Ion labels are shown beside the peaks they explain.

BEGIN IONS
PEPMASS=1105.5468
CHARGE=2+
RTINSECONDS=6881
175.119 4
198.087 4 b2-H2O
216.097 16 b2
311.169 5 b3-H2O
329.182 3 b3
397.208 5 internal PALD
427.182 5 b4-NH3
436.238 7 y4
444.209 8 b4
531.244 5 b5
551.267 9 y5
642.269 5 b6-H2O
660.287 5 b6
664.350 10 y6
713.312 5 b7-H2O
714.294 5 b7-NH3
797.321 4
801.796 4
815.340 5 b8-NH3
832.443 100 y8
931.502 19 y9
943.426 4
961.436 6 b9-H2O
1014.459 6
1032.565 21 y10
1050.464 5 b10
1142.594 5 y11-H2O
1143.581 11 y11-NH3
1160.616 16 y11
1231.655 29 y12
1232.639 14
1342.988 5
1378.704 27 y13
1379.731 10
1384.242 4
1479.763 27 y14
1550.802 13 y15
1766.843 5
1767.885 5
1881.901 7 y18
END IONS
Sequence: NTLDSEATFAQTVPALDSTTK
Confidence in the match: almost certain, 99%
Mods: none; Elemental formula: C94H152N24O37; Theoretical neutral mass: 2209.0750 Da; Matched intensity: 86%; Cleavages seen: 15 of 20; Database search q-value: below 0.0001; Order not shown by the fragments: N1-T2, P14-A15, S18-K21

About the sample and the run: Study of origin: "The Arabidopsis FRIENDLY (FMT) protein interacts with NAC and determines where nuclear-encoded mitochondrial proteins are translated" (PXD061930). Sample species: Arabidopsis thaliana. The study asks which proteins are near the Arabidopsis FRIENDLY (FMT) protein during translation, using TurboID proximity labelling. Seedlings expressing Turbo-FMT or the Turbo-YFP control were labelled with biotin, with or without prior cycloheximide to block translation. Biotinylated proteins were purified and identified by LC-MS/MS. The sample: material: seedlings; time: 8 days growth, 6 h biotin labelling; medium: liquid medium; extract: streptavidin-purified biotinylated proteins, on-bead trypsin digest. The sample was digested using trypsin. MS/MS acquired on Q Exactive Plus.